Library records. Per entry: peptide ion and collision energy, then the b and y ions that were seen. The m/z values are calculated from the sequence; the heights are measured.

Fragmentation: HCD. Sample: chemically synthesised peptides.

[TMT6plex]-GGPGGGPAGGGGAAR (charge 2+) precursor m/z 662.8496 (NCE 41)
175.119; 98 [y1] | 287.192; 47 [b1] | 344.213; 66 [b2] | 488.258; 8 [y6] | 498.287; 12 [b4] | 545.279; 14 [y7] | 555.309; 26 [b5] | 612.330; 100 [b6]
713.369; 28 [y9] | 770.390; 13 [y10] | 780.420; 29 [b8] | 827.412; 8 [y11] | 837.442; 11 [b9] | 884.433; 12 [y12] | 894.463; 14 [b10] | 951.485; 13 [b11]
981.486; 48 [y13] | 1008.506; 30 [b12] | 1038.508; 35 [y14] | 1079.543; 23 [b13] | 1150.580; 32 [b14]

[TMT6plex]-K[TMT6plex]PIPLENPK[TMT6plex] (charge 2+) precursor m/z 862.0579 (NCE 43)
376.276; 22 [y1] | 447.812; 1 [b4²⁺] | 473.328; 100 [y2] | 504.355; 3 [b5²⁺] | 568.876; 3 [b6²⁺] | 587.428; 79 [b1] | 625.897; 3 [b7²⁺] | 684.481; 15 [b2]
716.414; 8 [y4] | 797.565; 21 [b3] | 829.498; 4 [y5] | 926.551; 31 [y6] | 1007.702; 3 [b5] | 1136.688; 11 [y8] | 1250.787; 4 [b7]

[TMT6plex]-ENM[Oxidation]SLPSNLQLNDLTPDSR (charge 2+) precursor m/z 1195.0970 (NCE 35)
175.119; 8 [y1] | 262.151; 100 [y2] | 359.213; 24 [b1] | 473.256; 17 [b2] | 474.231; 22 [y4] | 575.278; 11 [y5] | 620.291; 6 [b3] | 688.362; 48 [y6]
707.323; 15 [b4] | 803.389; 6 [y7] | 820.407; 22 [b5] | 917.432; 6 [y8] | 1030.516; 8 [y9] | 1118.535; 3 [b8] | 1158.575; 8 [y10] | 1231.619; 3 [b9]
1271.659; 5 [y11] | 1359.678; 3 [b10] | 1385.702; 5 [y12] | 1472.762; 6 [b11] | 1569.787; 53 [y14] | 1682.871; 6 [y15] | 1769.903; 7 [y16]

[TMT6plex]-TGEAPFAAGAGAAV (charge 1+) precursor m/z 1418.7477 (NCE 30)
331.218; 12 [b1] | 388.239; 7 [b2] | 445.241; 2 [y6] | 516.278; 6 [y7] | 517.282; 74 [b3] | 587.315; 4 [y8] | 588.319; 100 [b4] | 685.372; 12 [b5]
831.436; 22 [y10] | 832.440; 55 [b6] | 902.473; 6 [y11] | 903.477; 79 [b7] | 974.514; 59 [b8] | 1031.536; 38 [b9] | 1102.573; 36 [b10] | 1159.594; 28 [b11]
1230.632; 35 [b12] | 1301.669; 24 [b13]